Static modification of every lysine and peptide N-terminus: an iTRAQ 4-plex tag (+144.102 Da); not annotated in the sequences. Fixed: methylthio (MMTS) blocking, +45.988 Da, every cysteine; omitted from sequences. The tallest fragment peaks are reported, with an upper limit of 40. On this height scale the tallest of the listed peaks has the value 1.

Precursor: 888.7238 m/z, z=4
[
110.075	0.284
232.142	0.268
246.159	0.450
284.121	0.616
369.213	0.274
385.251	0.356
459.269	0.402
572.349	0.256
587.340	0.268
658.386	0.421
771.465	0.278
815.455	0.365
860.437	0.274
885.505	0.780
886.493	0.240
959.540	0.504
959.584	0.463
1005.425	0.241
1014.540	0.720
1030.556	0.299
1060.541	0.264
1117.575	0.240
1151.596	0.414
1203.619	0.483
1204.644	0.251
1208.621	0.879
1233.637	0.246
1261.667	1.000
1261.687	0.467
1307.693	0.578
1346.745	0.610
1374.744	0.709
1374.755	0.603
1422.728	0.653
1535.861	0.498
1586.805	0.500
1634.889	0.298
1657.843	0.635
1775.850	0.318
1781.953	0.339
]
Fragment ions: 246.159 = y2; 587.340 = y5; 658.386 = y6; 771.465 = y7; 885.505 = y8; 1014.540 = y9; 1151.596 = y10; 1208.621 = y11; 1307.693 = y12; 1422.728 = y13; 1634.889 = y15; 1781.953 = y16; 232.142 = b1; 459.269 = b4; 572.349 = b5; 959.584 = b7; 1204.644 = b9; 1261.687 = b10; 1374.755 = b11; 959.540 = b16 2+; 284.121 = int PDA
Match: SLGGIKDMNGLPDAIFVIDVGHENIAVLEAR (very strong, 99%)
Mass error: -11.3 ppm | Backbone bonds with an ion: 19 of 30 | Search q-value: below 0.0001 | Protein: Small ribosomal subunit protein uS2 (rpsB, A0A2W1KH19) | Residues: 148-178 | Observed mass: 3550.866 Da

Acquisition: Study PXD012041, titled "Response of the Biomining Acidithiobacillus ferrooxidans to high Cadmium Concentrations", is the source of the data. The specimen is from Acidithiobacillus ferrooxidans ATCC 53993. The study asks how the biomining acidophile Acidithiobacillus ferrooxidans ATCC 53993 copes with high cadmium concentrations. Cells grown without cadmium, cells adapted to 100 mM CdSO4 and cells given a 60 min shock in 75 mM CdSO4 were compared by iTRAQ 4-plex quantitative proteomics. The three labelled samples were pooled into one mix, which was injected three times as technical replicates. The sample: strain: ATCC 53993; material: cells; itraq mix: control (114), adapted to 100 mM CdSO4 (115), 60 min shock in 75 mM CdSO4 (116). Protease: trypsin. Measurements were performed with TripleTOF 5600 as the instrument.